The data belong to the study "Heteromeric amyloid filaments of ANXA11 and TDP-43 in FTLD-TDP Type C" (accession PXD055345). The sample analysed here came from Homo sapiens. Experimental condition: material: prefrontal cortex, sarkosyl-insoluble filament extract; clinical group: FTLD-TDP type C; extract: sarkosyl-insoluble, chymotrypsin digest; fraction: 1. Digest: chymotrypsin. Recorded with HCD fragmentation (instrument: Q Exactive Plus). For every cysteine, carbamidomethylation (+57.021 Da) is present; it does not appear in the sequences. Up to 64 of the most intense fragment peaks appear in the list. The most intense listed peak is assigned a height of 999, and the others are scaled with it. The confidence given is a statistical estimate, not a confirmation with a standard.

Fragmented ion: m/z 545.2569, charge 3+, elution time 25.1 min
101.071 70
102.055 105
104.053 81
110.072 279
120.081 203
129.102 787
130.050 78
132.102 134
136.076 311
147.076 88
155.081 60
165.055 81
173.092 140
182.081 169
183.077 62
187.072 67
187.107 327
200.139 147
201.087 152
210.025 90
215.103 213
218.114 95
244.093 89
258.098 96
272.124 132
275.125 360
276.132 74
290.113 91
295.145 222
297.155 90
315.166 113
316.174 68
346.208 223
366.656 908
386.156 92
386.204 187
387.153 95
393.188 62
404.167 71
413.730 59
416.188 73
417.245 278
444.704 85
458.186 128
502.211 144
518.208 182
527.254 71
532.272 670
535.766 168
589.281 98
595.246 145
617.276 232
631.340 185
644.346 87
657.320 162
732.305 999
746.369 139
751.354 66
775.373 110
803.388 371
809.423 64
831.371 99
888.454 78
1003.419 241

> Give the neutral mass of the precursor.
Neutral mass: 1632.749 Da; formula: (m/z − 1.00728) × 3.

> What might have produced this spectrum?
1. HHEGGVDVGDVDAKAQ	0.99

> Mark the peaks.
101.07 [imm. Q], 102.06 [imm. E], 110.07 [imm. H], 130.05 [y1-17], 147.08 [y1], 187.07 [internal EG], 187.11 [internal VD-28], 200.14 [internal AK], 201.09 [y2-17], 215.10 [internal VD], 218.11 [y2], 244.09 [internal EGG], 272.12 [internal GVD], 275.13 [b2], 315.17 [internal DAK], 316.17 [y6(2+)], 346.21 [y3], 366.66 [b7(2+)], 386.16 [b3-18], 386.20 [internal DAKA], 387.15 [internal DVGD], 393.19 [y8-18(2+)], 404.17 [b3], 416.19 [b8(2+)], 417.25 [y4], 444.70 [b9(2+)], 502.21 [b10(2+)], 518.21 [b5], 532.27 [y5], 589.28 [a6], 617.28 [b6], 631.34 [y6], 732.31 [b7], 746.37 [y7], 803.39 [y8], 831.37 [b8], 1003.42 [b10]

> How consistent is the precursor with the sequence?
From the calculated m/z, 545.2570, an error of -0.2 ppm follows.

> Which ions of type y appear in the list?
y1, y2, y3, y4, y5, y6, y7 and y8.

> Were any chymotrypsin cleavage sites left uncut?
None.